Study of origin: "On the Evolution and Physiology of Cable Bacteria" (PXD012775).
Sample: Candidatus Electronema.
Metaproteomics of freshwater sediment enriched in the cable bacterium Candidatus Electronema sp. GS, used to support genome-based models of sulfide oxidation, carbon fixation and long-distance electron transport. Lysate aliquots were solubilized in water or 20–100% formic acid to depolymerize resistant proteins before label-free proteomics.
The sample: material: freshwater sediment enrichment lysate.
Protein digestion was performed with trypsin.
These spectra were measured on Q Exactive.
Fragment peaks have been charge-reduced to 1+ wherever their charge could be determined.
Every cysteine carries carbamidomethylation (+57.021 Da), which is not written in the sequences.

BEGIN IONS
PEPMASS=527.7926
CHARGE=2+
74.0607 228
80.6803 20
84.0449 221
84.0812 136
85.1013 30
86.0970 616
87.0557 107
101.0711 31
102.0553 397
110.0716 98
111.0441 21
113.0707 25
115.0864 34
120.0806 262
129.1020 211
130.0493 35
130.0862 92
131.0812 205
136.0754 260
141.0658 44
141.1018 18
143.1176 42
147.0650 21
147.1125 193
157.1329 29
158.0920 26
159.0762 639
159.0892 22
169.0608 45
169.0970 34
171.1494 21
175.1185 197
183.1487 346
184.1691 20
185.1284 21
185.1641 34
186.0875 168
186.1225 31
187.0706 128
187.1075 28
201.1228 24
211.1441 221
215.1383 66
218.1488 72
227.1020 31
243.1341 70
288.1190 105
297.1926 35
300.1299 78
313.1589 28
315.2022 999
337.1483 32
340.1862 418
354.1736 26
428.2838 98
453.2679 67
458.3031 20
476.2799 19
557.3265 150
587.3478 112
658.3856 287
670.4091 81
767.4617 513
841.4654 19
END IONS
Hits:
- TGEPIEIPAK - very strong, 99%
Formula: C47H79N11O16 | Calculated mass: 1053.5706 Da | Matched intensity: 75% | Cleavages seen: 8 of 9 | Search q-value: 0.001 | Neutral mass: 1053.571 Da | Residues whose order the peaks leave open: T1-G2
Fragment assignments: 315.2022 y3 | 159.0762 b2 | 86.0970 imm L/I | 767.4617 y7 | 340.1862 int EPI | 102.0553 imm E | 183.1487 int PI-28 | 74.0607 a1 | 84.0449 imm E-18 | 211.1441 int PI | 129.1020 y1-18 | 131.0812 a2 | 147.1125 y1 | 557.3265 y5 | 84.0812 imm K-17 | 187.0706 int GE | 288.1190 b3 | 428.2838 y4 | 130.0862 y1-17 | 670.4091 y6 | 218.1488 y2 | 243.1341 int IE | 453.2679 int PIEI | 215.1383 int IE-28 | 169.0608 int GE-18 | 141.0658 b2-18 | 297.1926 y3-18 | 169.0970 int PA | 227.1020 int EP | 201.1228 y2-17 | 141.1018 int PA-28